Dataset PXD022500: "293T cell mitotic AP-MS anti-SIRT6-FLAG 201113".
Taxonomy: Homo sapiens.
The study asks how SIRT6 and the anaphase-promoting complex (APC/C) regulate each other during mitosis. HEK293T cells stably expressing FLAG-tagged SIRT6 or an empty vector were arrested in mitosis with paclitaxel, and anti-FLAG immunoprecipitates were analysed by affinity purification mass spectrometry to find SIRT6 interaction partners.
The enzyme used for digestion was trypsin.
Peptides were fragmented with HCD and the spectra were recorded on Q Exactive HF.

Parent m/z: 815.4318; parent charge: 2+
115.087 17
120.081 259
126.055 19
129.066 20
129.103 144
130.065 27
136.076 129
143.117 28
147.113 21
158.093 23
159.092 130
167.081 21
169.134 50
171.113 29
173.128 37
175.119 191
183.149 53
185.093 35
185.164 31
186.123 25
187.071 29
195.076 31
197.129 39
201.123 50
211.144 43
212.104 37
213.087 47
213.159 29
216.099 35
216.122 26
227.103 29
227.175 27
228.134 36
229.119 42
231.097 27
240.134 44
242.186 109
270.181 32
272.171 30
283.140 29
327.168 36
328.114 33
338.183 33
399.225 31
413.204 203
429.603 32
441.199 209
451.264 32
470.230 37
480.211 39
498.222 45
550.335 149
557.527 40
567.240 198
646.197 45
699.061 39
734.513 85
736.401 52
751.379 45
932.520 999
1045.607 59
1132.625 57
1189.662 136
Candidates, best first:
- [-17.0265]-QTDLGSLPVADVLYR 99%
Mods: cyclisation to pyroglutamate on the N-terminus | Molecular formula: C73H116N18O24 | Error: +4.9 ppm | Explained intensity: 67% | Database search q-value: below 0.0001 | Source protein: Isoform 5 of Probable E3 ubiquitin-protein ligase HECTD4 (HECTD4, Q9Y4D8-5)
Identified fragments:
| m/z | ion |
|---|---|
| 136.076 | imm Y |
| 143.117 | int(LG-CO) |
| 158.093 | y1-NH3 |
| 169.134 | int(PV-CO) |
| 171.113 | int(LG) |
| 173.128 | int(SL-CO) |
| 175.119 | y1 |
| 183.149 | int(LP-CO) |
| 185.093 | a2 |
| 185.164 | int(VL-CO) |
| 187.071 | int(AD) |
| 195.076 | b2-H2O |
| 197.129 | int(PV) |
| 201.123 | int(SL) |
| 211.144 | int(LP) |
| 213.087 | b2 |
| 213.159 | int(VL) |
| 229.119 | int(DL) |
| 328.114 | b3 |
| 338.183 | y2 |
| 399.225 | int(ADVL) |
| 413.204 | a4 |
| 441.199 | b4 |
| 451.264 | y3 |
| 480.211 | b5-H2O |
| 498.222 | b5 |
| 550.335 | y4 |
| 567.240 | b6-H2O |
| 736.401 | y6 |
| 932.520 | y8 |
| 1045.607 | y9 |
| 1189.662 | y11 |